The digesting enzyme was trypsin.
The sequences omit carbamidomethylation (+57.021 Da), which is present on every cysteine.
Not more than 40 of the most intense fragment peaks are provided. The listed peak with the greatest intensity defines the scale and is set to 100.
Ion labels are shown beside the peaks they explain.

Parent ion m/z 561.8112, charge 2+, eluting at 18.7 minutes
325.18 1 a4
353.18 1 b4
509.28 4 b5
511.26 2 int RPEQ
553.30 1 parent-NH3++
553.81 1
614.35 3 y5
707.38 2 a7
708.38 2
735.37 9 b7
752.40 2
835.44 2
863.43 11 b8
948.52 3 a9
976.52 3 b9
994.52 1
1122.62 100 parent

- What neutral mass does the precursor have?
  The m/z less the proton mass (1.00728), all multiplied by 2, is 1121.608 Da.

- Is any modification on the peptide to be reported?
  Yes, cyclisation to pyroglutamate on the N-terminus.

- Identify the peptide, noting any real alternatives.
  * [-17.0265]-QAGIRPEQIK [0.99]